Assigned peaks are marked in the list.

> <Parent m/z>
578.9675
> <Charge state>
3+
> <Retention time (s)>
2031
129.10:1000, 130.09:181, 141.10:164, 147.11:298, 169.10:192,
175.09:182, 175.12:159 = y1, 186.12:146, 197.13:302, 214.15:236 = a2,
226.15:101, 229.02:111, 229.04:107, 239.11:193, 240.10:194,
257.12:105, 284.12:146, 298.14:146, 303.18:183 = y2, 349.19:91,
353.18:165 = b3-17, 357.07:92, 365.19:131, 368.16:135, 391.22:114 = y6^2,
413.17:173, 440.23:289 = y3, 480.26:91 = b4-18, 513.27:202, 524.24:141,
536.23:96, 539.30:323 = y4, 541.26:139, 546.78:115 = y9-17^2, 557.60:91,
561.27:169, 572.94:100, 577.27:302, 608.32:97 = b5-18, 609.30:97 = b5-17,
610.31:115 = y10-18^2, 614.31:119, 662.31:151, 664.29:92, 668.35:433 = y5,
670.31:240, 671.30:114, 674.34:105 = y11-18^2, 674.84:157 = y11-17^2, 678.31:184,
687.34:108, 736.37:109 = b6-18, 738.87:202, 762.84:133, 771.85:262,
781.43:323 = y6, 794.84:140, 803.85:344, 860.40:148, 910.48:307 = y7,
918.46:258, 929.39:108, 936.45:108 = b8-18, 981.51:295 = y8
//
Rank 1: QLQQQQAELEVHQR [favoured, 80%]; alternatively QQLQQQAELEVHQR [outside chance, 20%]
The order of two neighbouring residues is in doubt.
Measured neutral mass: 1733.881 Da

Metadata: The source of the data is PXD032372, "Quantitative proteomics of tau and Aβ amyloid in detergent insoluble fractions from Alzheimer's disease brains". The analysed material came from Homo sapiens. Sample conditions: material: frontal cortex; clinical group: Alzheimer's disease. Peptides were produced with trypsin as the protease. Instrument: Orbitrap Eclipse, HCD.